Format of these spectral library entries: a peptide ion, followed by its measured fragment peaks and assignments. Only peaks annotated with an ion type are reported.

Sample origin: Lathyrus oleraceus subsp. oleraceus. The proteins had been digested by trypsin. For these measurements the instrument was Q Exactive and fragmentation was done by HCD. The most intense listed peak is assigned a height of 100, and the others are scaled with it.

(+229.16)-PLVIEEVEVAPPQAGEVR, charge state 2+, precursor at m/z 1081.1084
158.092 = 8% [y1-NH3]
175.119 = 33% [y1]
226.118 = 8% [internal PQ]
230.170 = 97% [tag ion]
243.134 = 5% [internal IE]
274.188 = 29% [y2]
323.171 = 14% [internal PPQ]
327.222 = 10% [b1]
394.208 = 12% [internal APPQ]
412.312 = 49% [a2]
440.307 = 100% [b2]
511.381 = 22% [a3]
539.375 = 82% [b3]
580.272 = 19% [internal PPQAGE]
652.459 = 27% [b4]
756.401 = 7% [y7]
781.502 = 24% [b5]
836.427 = 21% [y8-NH3]
853.453 = 41% [y8]
882.550 = 5% [a6]
910.544 = 31% [b6]
924.489 = 14% [y9]
1009.613 = 7% [b7]
1023.554 = 15% [y10]
1138.658 = 18% [b8]
1237.724 = 9% [b9]
1251.659 = 11% [y12]
1380.715 = 8% [y13]
1509.755 = 12% [y14]
1622.838 = 7% [y15]
Certainty: 0.99

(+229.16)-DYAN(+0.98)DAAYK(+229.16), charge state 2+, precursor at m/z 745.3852
136.075 = 9% [immonium Y]
230.170 = 100% [tag ion]
258.108 = 4% [internal DAA]
302.098 = 5% [internal AN(+0.98)D]
317.202 = 6% [a1]
345.197 = 56% [b1]
350.134 = 4% [internal YAN(+0.98)]
373.135 = 5% [internal AN(+0.98)DA]
376.275 = 43% [y1]
480.265 = 20% [a2]
508.260 = 24% [b2]
539.337 = 21% [y2]
551.301 = 7% [a3]
579.296 = 10% [b3]
610.375 = 9% [y3]
681.413 = 17% [y4]
694.323 = 25% [b4]
796.440 = 14% [y5]
809.350 = 37% [b5]
880.386 = 14% [b6]
911.466 = 5% [y6]
923.424 = 4% [a7]
951.426 = 12% [b7]
982.504 = 6% [y7]
Certainty: 0.99

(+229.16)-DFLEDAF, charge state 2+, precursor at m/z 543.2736
120.081 = 100% [immonium F]
159.076 = 9% [internal DA-CO]
166.086 = 58% [y1]
187.071 = 3% [internal DA]
215.139 = 2% [internal LE-CO]
227.066 = 9% [internal ED-H2O]
230.170 = 19% [tag ion]
237.123 = 5% [y2]
243.134 = 2% [internal LE]
245.077 = 3% [internal ED]
345.197 = 62% [b1]
358.160 = 2% [internal LED]
464.271 = 33% [a2]
492.266 = 78% [b2]
577.355 = 15% [a3]
605.349 = 45% [b3]
706.396 = 7% [a4]
734.392 = 23% [b4]
831.406 = 2% [b5-H2O]
849.419 = 41% [b5]
Certainty: 0.99